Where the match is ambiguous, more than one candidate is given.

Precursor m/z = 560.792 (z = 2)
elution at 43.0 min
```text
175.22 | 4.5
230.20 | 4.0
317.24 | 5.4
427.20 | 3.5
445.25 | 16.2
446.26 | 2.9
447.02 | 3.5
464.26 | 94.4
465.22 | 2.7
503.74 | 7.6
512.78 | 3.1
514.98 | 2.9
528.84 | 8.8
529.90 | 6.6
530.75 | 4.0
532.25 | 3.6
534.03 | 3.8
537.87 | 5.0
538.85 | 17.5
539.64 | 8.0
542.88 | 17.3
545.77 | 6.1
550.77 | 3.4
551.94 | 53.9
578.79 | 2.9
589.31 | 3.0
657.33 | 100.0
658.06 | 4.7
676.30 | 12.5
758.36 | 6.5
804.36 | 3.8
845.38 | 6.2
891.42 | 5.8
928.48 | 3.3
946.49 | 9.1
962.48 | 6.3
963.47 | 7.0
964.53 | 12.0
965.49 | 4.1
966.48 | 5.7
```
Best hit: [TMT6plex]-SQPDTSTR (prob. 99%)
Modifications: a TMT 6/10/11-plex tag on the N-terminus | Theoretical neutral mass: 1119.5723 Da | Matched intensity: 67% | Cleavages seen: 6 of 7 | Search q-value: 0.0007 | Protein match: FAD-linked sulfhydryl oxidase ALR (Gfer, Q63042) | Protein positions: 149-156 | Precursor neutral mass: 1119.569 Da
Interpreted peaks: 175.22 -> y1+, 317.24 -> b1+, 427.20 -> b2-H2O+, 445.25 -> b2+, 464.26 -> y4+, 465.22 -> y4+ isotope, 551.94 -> p-H2O++, 657.33 -> b4+, 676.30 -> y6+, 758.36 -> b5+, 804.36 -> y7+, 845.38 -> b6+, 928.48 -> b7-H2O+, 946.49 -> b7+

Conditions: In terms of species, the sample is from Rattus norvegicus. The sample: strain: Han Wistar (RjHan:WI); time: 12 weeks on diet; diet: CDAA and CSAA animals mixed in one TMT plex. Enzyme: trypsin. The mass spectrometer used was Orbitrap Fusion Lumos, with CID as the fragmentation method. Fragment masses are of low resolution, good to about 0.5 m/z.